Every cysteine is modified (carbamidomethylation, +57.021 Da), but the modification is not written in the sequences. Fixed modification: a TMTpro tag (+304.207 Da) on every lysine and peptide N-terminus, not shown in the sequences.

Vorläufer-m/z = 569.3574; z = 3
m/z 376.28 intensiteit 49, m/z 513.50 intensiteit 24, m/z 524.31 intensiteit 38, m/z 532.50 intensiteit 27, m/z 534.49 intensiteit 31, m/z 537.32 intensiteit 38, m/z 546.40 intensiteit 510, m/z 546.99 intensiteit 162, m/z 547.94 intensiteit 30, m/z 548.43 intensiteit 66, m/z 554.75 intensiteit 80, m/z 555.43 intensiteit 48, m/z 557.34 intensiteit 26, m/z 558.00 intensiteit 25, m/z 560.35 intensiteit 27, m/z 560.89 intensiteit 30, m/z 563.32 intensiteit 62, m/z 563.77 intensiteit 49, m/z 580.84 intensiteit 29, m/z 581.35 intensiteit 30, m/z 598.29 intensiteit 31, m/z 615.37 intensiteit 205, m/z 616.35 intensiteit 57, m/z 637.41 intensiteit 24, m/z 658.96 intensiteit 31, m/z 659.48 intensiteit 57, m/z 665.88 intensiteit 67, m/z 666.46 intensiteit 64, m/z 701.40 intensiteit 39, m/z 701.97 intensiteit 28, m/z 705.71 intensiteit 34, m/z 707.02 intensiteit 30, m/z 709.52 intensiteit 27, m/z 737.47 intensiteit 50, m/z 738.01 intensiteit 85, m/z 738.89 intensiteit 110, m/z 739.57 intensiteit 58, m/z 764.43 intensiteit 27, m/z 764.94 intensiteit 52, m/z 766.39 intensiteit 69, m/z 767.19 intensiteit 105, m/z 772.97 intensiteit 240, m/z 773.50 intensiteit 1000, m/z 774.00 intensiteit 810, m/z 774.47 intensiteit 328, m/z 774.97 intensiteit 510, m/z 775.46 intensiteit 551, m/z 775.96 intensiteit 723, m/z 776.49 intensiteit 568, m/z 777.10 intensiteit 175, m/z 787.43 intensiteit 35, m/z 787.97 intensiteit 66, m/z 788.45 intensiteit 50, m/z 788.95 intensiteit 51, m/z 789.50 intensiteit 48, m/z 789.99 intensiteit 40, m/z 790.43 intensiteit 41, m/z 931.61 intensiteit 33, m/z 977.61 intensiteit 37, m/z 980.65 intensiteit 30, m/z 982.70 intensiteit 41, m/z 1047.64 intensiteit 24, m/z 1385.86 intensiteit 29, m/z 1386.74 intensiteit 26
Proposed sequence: AGLLKPQTGGR (strong)
Molecular formula: C63[13C]14H134N18[15N]4O20 | Theoretical neutral mass: 1705.0496 Da | Mass error: +0.5 ppm | Matched intensity: 15% | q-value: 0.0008 | Species: Homo sapiens | Measured neutral mass: 1705.050 Da | Order not fixed by the main ion series: P6-Q7, G10-R11
Identified fragments: 376.28 = b1+ | 524.31 = y7++ | 546.40 = b3+ or b5++ | 580.84 = y8++ | 615.37 = y6+ | 616.35 = y6+ isotope | 637.41 = y9++ | 658.96 = b7++ | 659.48 = b4+ | 665.88 = y10++ | 709.52 = b8++ | 738.01 = b9++ | 1047.64 = y7+

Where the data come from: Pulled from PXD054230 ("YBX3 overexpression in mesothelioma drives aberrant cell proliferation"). The biological source of the sample is Homo sapiens. OOPS (AGPC phase partition) interfaces and inputs solubilised in RapiGest, reduced, alkylated, trypsin digested, TMTpro labelled, high-pH reverse-phase fractionated; nano-LC C18 on Orbitrap Eclipse, DDA with TMT MS2/MS3. Sample conditions: material: cultured cells; mixed conditions: mesothelioma patient-derived cell lines 7T, 8T, 13T and healthy primary control cells. Digestion was done with trypsin. MS/MS fragmentation: CID. Fragment m/z values are accurate only to about 0.5.